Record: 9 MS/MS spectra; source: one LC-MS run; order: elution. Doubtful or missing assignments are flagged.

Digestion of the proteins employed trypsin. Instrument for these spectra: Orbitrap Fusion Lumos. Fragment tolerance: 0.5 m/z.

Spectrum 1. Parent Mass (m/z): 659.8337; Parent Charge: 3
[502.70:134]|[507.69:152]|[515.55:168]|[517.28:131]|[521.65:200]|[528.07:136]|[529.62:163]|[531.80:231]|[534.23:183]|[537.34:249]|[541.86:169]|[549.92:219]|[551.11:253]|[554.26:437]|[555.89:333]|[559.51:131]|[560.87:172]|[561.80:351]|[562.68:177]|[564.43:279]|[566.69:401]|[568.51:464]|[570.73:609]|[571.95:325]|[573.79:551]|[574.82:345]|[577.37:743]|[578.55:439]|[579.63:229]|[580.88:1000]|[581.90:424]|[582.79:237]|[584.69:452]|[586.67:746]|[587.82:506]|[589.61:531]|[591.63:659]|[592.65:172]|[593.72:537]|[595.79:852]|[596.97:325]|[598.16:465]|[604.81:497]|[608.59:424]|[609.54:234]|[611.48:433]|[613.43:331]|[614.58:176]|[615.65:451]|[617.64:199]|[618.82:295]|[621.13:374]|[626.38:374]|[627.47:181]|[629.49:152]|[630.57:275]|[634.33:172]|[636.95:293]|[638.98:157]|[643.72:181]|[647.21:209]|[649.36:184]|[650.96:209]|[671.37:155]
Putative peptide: unassigned

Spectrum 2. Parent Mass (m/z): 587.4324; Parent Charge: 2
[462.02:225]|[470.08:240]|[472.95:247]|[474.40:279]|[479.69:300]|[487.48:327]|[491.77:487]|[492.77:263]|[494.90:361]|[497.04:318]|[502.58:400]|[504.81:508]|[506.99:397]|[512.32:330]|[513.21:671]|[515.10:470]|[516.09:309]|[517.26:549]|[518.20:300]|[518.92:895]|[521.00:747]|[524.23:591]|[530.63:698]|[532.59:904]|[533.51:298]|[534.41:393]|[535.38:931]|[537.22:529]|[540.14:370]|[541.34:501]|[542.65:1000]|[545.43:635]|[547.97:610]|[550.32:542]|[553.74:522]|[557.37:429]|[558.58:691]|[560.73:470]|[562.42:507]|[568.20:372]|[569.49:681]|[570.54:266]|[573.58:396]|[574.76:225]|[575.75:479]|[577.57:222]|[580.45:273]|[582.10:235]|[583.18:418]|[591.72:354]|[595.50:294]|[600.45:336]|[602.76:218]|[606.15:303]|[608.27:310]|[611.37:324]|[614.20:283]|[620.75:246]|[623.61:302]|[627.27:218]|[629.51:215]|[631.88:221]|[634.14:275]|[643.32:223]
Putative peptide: unidentified

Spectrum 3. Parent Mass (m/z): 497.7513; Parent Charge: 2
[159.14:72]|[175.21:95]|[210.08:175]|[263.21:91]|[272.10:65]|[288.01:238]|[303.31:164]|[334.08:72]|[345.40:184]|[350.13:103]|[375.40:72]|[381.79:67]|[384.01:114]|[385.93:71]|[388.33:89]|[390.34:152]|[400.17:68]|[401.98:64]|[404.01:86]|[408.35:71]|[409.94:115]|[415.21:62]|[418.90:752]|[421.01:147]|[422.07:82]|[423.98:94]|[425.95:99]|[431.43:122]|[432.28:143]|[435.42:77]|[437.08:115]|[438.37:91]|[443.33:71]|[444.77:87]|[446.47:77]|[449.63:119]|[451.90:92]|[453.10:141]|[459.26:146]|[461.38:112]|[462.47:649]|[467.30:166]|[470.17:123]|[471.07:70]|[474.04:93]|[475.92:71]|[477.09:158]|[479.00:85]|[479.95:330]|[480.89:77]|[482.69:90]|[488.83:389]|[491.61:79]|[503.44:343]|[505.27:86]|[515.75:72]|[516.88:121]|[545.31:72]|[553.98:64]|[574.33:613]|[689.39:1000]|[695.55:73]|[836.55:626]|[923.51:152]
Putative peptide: ASFDAAEKR (almost certain)
Modified residues: none | Elemental formula: C42H67N13O15 | Monoisotopic mass: 993.4880 Da | Residues whose order the peaks leave open: none
Fragment assignments:
b2: 159.14
y1: 175.21
y2: 303.31
y6++: 345.40
y3-NH3: 415.21
y7++: 418.90
y3: 432.28
y8++: 462.47
p-H2O++: 488.83
y4: 503.44
b6-H2O: 545.31
y5: 574.33
y6: 689.39
y7: 836.55
y8: 923.51

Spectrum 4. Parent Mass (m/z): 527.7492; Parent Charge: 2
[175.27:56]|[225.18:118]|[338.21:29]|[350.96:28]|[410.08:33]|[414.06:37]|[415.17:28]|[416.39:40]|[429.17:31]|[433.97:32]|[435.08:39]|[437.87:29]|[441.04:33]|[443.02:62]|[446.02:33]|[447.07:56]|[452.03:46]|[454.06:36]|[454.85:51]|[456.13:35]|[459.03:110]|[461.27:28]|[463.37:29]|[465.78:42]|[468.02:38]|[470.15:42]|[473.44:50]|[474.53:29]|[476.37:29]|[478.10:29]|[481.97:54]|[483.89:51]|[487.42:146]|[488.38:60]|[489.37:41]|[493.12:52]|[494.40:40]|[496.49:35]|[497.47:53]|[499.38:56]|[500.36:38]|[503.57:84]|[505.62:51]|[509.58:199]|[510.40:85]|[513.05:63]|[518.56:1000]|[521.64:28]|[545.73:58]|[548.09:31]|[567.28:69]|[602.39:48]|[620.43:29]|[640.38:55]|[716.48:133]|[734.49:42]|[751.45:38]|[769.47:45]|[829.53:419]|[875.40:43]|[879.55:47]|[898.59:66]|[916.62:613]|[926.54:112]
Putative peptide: unassigned

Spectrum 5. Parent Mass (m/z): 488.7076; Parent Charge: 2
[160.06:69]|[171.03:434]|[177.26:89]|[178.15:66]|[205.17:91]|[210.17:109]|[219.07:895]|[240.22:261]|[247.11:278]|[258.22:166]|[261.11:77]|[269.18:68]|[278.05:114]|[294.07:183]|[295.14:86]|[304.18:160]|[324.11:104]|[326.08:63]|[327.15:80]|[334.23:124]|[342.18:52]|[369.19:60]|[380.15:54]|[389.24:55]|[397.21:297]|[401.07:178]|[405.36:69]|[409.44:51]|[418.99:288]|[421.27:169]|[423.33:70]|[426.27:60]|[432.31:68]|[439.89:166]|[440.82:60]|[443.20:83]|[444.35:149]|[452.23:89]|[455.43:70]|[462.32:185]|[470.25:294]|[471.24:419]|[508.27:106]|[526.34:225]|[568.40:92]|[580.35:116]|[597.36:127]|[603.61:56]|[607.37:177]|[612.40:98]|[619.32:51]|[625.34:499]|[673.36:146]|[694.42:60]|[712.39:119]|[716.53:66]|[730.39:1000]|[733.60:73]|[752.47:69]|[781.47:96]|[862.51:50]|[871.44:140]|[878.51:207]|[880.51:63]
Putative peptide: DMGFEKYS (highly likely)
Modified residues: none | Elemental formula: C43H61N9O15S | Monoisotopic mass: 975.4008 Da | Residues whose order the peaks leave open: D1-M2
Fragment assignments:
a2: 219.07
b2: 247.11
y2: 269.18
b3: 304.18
y3-NH3: 380.15
y3: 397.21
y4-H2O: 508.27
y4: 526.34
b5: 580.35
y5: 673.36
y6-H2O: 712.39
y6: 730.39
b7: 871.44

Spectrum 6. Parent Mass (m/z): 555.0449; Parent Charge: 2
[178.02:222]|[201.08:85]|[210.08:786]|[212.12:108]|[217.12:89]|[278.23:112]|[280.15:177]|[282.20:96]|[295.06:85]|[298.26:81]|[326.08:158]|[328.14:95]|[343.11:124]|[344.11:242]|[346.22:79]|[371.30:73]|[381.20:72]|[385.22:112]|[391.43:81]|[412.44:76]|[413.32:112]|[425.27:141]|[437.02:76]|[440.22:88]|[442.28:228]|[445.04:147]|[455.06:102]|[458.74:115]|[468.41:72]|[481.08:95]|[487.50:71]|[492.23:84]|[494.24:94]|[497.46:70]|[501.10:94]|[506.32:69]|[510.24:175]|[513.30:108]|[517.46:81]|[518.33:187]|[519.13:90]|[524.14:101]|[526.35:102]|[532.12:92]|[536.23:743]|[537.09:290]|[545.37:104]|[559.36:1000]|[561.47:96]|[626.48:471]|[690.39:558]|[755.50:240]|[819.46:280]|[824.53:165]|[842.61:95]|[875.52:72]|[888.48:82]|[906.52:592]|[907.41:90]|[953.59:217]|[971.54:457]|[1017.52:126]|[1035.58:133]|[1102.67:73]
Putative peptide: unidentified

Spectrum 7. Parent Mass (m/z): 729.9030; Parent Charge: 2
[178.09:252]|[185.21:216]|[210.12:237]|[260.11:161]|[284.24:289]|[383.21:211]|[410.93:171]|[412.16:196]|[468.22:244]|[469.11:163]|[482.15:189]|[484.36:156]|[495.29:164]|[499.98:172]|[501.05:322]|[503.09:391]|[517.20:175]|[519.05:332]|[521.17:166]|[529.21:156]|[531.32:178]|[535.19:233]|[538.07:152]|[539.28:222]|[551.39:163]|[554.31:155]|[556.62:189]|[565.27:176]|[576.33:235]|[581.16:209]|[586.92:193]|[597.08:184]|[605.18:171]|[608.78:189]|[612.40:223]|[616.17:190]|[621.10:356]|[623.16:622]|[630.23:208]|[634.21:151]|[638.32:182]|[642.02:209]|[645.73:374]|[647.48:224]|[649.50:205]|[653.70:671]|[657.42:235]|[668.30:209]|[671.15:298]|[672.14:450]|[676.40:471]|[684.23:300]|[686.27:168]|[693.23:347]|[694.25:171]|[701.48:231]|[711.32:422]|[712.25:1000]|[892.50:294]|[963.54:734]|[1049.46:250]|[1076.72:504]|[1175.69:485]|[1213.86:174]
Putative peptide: ALVVLANMASNVEK (highly likely)
Modified residues: none | Elemental formula: C63H111N17O20S | Monoisotopic mass: 1457.7912 Da | Residues whose order the peaks leave open: A1-L2, N7-M8, S10-K14
Fragment assignments:
b2: 185.21
b3: 284.24
b4: 383.21
y5: 576.33
y6: 647.48
y8: 892.50
y9: 963.54
y10: 1076.72
y11: 1175.69

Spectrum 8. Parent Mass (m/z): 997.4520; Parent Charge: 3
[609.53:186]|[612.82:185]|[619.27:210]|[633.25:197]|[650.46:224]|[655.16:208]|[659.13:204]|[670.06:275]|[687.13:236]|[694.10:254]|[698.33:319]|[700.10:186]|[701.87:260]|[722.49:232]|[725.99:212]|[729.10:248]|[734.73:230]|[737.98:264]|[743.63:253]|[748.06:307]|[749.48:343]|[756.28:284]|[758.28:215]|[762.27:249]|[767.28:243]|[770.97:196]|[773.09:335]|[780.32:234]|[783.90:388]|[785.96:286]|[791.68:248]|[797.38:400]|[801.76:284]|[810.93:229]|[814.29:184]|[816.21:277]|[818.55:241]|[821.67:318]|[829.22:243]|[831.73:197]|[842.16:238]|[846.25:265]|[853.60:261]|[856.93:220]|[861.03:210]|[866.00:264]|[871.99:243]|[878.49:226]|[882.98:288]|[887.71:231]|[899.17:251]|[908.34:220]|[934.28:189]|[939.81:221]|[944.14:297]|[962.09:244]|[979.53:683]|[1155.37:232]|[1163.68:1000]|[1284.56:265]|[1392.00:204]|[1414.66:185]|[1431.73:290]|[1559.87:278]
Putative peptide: SHC[Carbamidomethyl]IAEVENDEM[Oxidation]PADLPSLAADFVESK (more likely than not)
Fragment assignments:
b6: 698.33
b7: 797.38
y9: 979.53
y11: 1163.68
b11: 1284.56
b12: 1431.73
y15: 1559.87

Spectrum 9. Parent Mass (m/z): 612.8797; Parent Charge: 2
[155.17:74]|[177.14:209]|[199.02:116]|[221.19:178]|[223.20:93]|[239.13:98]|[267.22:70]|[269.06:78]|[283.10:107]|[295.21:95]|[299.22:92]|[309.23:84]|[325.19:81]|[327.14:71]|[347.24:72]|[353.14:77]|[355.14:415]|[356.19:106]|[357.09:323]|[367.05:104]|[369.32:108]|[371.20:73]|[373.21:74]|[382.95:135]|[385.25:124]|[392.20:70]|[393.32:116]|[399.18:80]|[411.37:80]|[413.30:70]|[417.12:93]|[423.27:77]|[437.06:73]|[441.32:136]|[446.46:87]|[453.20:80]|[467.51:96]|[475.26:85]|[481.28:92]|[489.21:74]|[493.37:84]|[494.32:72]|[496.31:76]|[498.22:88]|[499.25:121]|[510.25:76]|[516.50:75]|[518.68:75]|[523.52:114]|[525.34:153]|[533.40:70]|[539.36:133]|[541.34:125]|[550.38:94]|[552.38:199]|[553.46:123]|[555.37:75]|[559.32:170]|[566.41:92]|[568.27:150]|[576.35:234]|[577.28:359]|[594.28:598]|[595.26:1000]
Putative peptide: no confident match